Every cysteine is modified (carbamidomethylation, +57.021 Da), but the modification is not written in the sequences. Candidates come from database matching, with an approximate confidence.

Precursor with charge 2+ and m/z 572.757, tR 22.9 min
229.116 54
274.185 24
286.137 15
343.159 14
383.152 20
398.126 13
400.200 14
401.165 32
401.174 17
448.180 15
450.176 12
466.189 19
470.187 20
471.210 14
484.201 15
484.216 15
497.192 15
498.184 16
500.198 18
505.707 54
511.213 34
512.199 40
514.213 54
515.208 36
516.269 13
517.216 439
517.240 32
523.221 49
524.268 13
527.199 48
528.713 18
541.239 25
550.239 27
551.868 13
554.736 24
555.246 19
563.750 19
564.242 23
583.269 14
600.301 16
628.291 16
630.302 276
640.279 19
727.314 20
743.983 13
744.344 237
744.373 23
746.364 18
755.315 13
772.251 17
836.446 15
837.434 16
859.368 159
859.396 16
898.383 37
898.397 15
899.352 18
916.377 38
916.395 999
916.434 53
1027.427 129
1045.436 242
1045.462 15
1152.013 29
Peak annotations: {"274.19": "y2", "517.22": "y3", "630.30": "y4", "744.34": "y5", "859.37": "y6", "916.40": "y7", "1045.44": "y8", "523.22": "y8++", "229.12": "b2", "286.14": "b3", "401.17": "b4", "515.21": "b5", "628.29": "b6", "500.20": "y3-NH3", "727.31": "y5-NH3", "898.38": "y7-H2O", "899.35": "y7-NH3", "1027.43": "y8-H2O", "514.21": "y8-H2O++", "383.15": "b4-H2O", "497.19": "b5-H2O", "498.18": "b5-NH3", "563.75": "p-H2O++", "564.24": "p-NH3++", "343.16": "internal DNI"}
Match: VEGDNIY[Phospho]VR - confident, 99%
Mods: phosphorylation on Y7 | Calculated mass: 1143.4962 Da | Intensity explained: 78% | Source protein: Band 4.1-like protein 2 (EPB41L2, O43491) | Position in protein: 617-625

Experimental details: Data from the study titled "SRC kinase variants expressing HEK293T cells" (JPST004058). Taxon: Homo sapiens. The sample: strain: HEK293T; material: cell lysate; extract: TiO2 phosphopeptide enrichment. Proteolytic enzyme: trypsin.